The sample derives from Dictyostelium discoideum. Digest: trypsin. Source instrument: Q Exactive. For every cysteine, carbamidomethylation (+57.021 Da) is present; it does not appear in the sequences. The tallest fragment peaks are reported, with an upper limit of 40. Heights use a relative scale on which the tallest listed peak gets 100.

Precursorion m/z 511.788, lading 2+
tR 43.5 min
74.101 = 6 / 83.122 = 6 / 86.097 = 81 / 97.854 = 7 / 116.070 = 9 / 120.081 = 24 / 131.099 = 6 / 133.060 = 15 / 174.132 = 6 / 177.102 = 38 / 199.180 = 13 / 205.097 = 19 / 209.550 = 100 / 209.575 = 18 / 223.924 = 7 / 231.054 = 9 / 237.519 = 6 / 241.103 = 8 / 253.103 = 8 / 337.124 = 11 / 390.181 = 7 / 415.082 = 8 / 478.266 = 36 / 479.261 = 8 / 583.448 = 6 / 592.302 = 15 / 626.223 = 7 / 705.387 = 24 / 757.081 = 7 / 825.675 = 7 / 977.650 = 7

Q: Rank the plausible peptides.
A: GFILNPSFK 0.99

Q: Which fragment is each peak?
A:
86.097: imm. L/I
120.081: imm. F
177.102: a2+
205.097: b2+
478.266: y4+
592.302: y5+
705.387: y6+

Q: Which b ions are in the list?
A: b2.

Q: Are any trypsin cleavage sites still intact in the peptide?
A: It has none.

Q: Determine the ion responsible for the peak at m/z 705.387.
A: Peak m/z 705.387 -> y6+: the last 6 residues (LNPSFK), charge 1+.

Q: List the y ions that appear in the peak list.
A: y4, y5 and y6.